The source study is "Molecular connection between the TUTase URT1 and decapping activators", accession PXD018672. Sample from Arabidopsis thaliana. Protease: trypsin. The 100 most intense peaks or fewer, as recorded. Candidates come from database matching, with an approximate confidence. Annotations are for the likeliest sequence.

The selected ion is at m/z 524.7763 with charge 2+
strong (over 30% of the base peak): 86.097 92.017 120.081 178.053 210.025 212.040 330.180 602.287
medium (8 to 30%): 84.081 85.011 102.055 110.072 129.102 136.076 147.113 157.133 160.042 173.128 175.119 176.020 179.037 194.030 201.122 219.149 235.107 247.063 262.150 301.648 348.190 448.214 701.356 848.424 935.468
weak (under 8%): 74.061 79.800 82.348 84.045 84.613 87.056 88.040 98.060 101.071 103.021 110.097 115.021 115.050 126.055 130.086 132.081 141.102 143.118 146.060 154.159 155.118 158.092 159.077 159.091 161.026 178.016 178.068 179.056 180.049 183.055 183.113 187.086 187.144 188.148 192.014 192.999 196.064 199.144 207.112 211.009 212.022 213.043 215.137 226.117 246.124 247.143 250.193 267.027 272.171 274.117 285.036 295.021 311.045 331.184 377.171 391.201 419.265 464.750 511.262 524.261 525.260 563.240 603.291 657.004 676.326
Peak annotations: {"175.12": "y1", "262.15": "y2", "377.17": "y3", "602.29": "y5", "301.65": "y5++", "701.36": "y6", "848.42": "y7", "935.47": "y8", "201.12": "b2", "348.19": "b3", "158.09": "y1-NH3", "183.11": "b2-H2O", "330.18": "b3-H2O", "173.13": "a2", "84.05": "imm Q-NH3", "86.10": "imm L/I", "88.04": "imm D", "101.07": "imm Q", "120.08": "imm F", "331.18": "b3-H2O isotope", "603.29": "y5 isotope"}
Putative IDs:
1. ISFVPQDSR (prob. 99%)
Modifications: none | Precursor error: +3.0 ppm | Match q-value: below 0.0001 | Order taken from the database: P5-Q6